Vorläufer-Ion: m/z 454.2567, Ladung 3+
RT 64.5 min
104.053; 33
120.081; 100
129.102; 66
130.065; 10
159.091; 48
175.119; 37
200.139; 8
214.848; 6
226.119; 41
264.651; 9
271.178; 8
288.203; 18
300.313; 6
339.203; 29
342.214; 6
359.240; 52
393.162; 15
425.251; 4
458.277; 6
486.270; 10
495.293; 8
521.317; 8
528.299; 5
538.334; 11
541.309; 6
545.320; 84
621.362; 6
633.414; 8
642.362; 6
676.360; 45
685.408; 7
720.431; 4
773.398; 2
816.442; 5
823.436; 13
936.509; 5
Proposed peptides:
1) AKPQLFMWALR [98%]
Calculated monoisotopic mass: 1359.7485 Da
Error: -0.2 ppm
Intensity explained: 79%
Backbone bonds with an ion: 8 of 10
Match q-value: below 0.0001
Protein: DEP domain-containing protein 1B (Depdc1b, Q8BH88)
Location: 505-515
Taxon: Mus musculus
Observed mass: 1359.748 Da
Labelled peaks:
- immonium M, 104.053
- immonium F, 120.081
- immonium W, 159.091
- y(1), 175.119
- b(2), 200.139
- internal-PQ, 226.119
- y(4)-NH3++, 264.651
- y(2)-NH3, 271.178
- y(2), 288.203
- internal-PQL, 339.203
- y(3)-NH3, 342.214
- y(3), 359.240
- b(4), 425.251
- internal-PQLF, 486.270
- y(4)-NH3, 528.299
- b(5), 538.334
- y(4), 545.320
- y(5), 676.360
- b(6), 685.408
- b(7), 816.442
- y(6), 823.436
- y(7), 936.509

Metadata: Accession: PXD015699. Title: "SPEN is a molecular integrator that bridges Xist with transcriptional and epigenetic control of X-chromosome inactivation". The sample analysed here came from Mus musculus. Recorded for this sample: material: nuclear extract; extract: GFP-trap immunoprecipitate. Proteins were subjected to digestion with trypsin. Note that the data were acquired on Q Exactive HF-X with HCD fragmentation.